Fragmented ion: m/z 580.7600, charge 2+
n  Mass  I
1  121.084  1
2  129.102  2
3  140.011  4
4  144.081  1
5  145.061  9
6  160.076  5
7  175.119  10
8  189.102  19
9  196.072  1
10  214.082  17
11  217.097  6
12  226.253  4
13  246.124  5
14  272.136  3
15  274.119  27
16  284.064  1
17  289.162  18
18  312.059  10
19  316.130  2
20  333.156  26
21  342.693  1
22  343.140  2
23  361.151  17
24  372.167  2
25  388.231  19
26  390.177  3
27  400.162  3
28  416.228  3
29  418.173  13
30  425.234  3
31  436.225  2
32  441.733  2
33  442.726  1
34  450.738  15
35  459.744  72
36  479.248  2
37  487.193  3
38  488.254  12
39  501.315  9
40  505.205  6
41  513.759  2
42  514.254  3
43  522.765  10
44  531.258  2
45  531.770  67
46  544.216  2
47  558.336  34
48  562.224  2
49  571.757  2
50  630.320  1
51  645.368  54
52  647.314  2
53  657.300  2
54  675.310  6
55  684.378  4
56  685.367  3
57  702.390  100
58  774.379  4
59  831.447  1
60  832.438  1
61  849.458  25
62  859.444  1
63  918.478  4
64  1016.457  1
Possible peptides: {"SGS[+79.9663]FGSGLVNR": 0.99}
Modifications: phosphorylation on S3
Molecular formula: C45H74N15O19P
Error: +2.7 ppm
Explained intensity: 77%
Bond coverage: 9 of 10
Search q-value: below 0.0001
Order not shown by the fragments: S1-G2
Matched peaks: 175.119 = y1 | 289.162 = y2 | 388.231 = y3 | 501.315 = y4 | 558.336 = y5 | 645.368 = y6 | 702.390 = y7 | 849.458 = y8 | 425.234 = y8^2 | 1016.457 = y9 | 145.061 = b2 | 312.059 = b3 | 272.136 = y2-17 | 684.378 = y7-18 | 685.367 = y7-17 | 342.693 = y7-18^2 | 831.447 = y8-18 | 832.438 = y8-17 | 416.228 = y8-18^2 | 918.478 = y9-98 | 459.744 = y9-98^2 | 488.254 = y10-98^2 | 214.082 = b3-98 | 361.151 = b4-98 | 418.173 = b5-98 | 505.205 = b6-98 | 562.224 = b7-98 | 675.310 = b8-98 | 774.379 = b9-98 | 284.064 = a3 | 531.770 = precursor-98^2 | 571.757 = precursor-18^2

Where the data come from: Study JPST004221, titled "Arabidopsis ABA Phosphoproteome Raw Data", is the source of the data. The sample was sourced from Arabidopsis thaliana. Experimental condition: strain: Col-0; genotype: wild type; material: shoot; treatment: abscisic acid (ABA); dose: 50 µM; time: 90 min; extract: phosphopeptide enrichment (HAMMOC). Digestion of the proteins employed trypsin. Instrument used: Q Exactive. Fragmentation used: HCD.